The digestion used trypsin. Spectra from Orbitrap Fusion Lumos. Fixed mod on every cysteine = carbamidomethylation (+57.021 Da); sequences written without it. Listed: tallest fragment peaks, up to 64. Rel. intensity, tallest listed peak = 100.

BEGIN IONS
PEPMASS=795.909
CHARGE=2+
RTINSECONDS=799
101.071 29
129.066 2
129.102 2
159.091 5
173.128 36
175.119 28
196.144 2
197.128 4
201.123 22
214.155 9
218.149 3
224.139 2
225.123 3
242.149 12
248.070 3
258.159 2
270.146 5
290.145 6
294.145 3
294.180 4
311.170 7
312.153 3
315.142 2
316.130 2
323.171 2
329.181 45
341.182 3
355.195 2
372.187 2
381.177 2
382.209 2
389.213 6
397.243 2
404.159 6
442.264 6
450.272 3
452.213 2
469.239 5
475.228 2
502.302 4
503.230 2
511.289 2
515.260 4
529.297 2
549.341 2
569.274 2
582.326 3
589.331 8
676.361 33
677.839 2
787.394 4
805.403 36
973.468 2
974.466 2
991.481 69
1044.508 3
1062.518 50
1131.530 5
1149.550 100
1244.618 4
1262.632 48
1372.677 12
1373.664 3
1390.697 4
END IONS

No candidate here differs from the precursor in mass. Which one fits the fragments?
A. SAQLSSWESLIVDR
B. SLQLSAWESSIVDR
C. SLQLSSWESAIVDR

SLQLSAWESSIVDR, listed as B.

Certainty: 99%
Peak assignments: [(175.119, "y1"), (290.145, "y2"), (389.213, "y3"), (502.302, "y4"), (589.331, "y5"), (676.361, "y6"), (805.403, "y7"), (991.481, "y8"), (1062.518, "y9"), (1149.550, "y10"), (1262.632, "y11"), (1390.697, "y12"), (201.123, "b2"), (329.181, "b3"), (442.264, "b4"), (529.297, "b5"), (372.187, "y3-NH3"), (973.468, "y8-H2O"), (1044.508, "y9-H2O"), (1131.530, "y10-H2O"), (1244.618, "y11-H2O"), (1372.677, "y12-H2O"), (1373.664, "y12-NH3"), (311.170, "b3-H2O"), (312.153, "b3-NH3"), (511.289, "b5-H2O"), (582.326, "b6-H2O"), (173.128, "a2"), (787.394, "parent-NH3++"), (214.155, "LQ-CO internal"), (242.149, "LQ internal"), (316.130, "WE internal"), (101.071, "Q immonium"), (159.091, "W immonium")]